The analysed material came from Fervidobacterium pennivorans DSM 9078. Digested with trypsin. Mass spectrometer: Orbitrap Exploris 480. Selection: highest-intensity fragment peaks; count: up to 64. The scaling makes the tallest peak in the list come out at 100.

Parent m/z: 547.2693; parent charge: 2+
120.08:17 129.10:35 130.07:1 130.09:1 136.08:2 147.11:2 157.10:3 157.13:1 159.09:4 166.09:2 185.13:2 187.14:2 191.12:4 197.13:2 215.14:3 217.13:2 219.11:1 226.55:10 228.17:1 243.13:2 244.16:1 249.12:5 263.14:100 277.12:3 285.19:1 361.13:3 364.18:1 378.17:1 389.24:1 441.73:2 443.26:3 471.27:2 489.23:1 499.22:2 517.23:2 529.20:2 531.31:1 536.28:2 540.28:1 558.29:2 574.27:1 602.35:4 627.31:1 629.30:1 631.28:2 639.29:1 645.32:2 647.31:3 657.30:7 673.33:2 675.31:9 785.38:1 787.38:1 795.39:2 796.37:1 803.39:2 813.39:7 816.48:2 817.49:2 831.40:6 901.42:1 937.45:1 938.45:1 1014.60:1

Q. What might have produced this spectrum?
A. GVKWSDGTPF
Chance of being right: 99%

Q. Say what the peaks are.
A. 166.09 is y1, 263.14 is y2, 364.18 is y3, 937.45 is y8, 157.10 is b2, 285.19 is b3, 471.27 is b4, 673.33 is b6, 831.40 is b8, 813.39 is b8-H2O, 129.10 is a2, 228.17 is int(VK), 361.13 is int(SDGT), 120.08 is immonium F, 159.09 is immonium W, 938.45 is y8 M+1

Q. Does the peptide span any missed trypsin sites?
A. Total missed: 1 (after K3).

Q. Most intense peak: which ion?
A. What appears at m/z 263.14 is y2, namely the last 2 residues (PF), charge 1+.

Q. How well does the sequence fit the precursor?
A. Calculated m/z: 547.2693; error: 0.0 ppm.

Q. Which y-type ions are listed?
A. y1, y2, y3 and y8.